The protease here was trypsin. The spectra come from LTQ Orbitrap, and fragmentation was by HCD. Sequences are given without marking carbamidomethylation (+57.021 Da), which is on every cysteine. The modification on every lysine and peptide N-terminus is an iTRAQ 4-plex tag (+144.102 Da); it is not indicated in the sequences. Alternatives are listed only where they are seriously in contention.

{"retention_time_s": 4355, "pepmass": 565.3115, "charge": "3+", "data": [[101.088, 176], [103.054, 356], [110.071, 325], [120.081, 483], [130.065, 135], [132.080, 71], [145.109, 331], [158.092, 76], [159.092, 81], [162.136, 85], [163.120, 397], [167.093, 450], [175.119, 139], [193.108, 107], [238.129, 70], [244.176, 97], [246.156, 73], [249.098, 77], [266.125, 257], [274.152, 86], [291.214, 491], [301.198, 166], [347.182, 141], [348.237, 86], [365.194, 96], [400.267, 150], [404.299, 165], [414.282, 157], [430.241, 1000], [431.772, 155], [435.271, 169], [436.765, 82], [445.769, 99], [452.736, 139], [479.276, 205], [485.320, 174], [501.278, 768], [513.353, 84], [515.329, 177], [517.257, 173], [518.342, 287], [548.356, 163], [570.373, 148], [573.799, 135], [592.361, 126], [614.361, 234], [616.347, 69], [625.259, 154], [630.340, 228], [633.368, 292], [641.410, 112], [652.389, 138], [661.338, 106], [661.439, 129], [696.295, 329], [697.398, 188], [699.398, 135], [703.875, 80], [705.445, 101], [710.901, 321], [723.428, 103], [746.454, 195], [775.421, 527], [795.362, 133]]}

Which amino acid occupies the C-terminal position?
Arginine [R].

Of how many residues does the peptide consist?
A total of 12 residues.

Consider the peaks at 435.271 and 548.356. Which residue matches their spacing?
The spacing of 113.085 matches leucine or isoleucine (L/I), whose residue mass is 113.084.

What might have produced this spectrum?
EFTRPEEIIFLR
ID confidence: 90%

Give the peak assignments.
ion	m/z
F immonium	120.081
intact tag	145.109
y1-NH3	158.092
y1	175.119
a1	246.156
b1	274.152
y3	435.271
b6(2+)	452.736
b7(2+)	517.257
y4	548.356
b8(2+)	573.799
b9(2+)	630.340
b4-NH3	661.338
y5	661.439
b10(2+)	703.875
y11(2+)	710.901
b5	775.421

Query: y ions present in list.
y1, y3, y4, y5 and y11.

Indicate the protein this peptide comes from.
Fibulin-1 (FBLN1, P23142), residues 608 to 619.

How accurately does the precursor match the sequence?
Taking 565.3180 as the calculated m/z, the error equals -11.5 ppm.